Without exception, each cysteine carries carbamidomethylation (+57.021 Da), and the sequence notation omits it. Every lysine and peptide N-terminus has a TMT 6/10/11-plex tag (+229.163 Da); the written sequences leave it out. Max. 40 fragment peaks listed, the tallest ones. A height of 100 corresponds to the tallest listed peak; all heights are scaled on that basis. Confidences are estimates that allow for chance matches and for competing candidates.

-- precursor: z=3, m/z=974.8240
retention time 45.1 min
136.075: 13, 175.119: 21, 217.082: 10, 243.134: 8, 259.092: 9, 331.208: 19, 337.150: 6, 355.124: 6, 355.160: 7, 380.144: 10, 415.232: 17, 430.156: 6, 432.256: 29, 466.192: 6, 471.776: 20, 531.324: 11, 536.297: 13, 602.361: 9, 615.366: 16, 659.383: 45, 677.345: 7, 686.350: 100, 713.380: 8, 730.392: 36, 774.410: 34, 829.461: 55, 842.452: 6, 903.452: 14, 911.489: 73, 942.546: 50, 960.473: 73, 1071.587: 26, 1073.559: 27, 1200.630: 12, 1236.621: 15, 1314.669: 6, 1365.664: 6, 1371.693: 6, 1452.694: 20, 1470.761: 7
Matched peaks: 136.075 is immonium Y, 175.119 is y1, 217.082 is internal SE, 243.134 is internal IE, 259.092 is internal EE, 331.208 is y3, 380.144 is internal SEY, 415.232 is y4-NH3, 430.156 is internal EENG, 432.256 is y4, 531.324 is y5, 602.361 is y6, 615.366 is b4, 659.383 is y7, 730.392 is b5, 774.410 is y8, 829.461 is b6, 903.452 is y9, 942.546 is b7, 960.473 is y10, 1071.587 is b8, 1073.559 is y11, 1200.630 is b9, 1236.621 is y12, 1314.669 is b10, 1365.664 is y13, 1371.693 is b11, 1452.694 is y14, 1470.761 is b12
First choice: ANTVDVIEENGVSEYLGEN(+0.98)GAVTGVR
Estimated probability: 0.99
Mods: deamidation on N19
Monoisotopic mass: 2921.4457 Da
Precursor mass error: +1.5 ppm
Backbone bonds with an ion: 21 of 25
Residues whose order the peaks leave open: A1-V4, G24-V25

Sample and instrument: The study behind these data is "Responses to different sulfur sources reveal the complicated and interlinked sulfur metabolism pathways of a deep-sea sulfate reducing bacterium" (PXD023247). The specimen is from Oceanidesulfovibrio marinus. Experimental condition: run type: fraction series; strain: CS1; material: cells. Protease: trypsin. Acquired on Q Exactive Plus with HCD.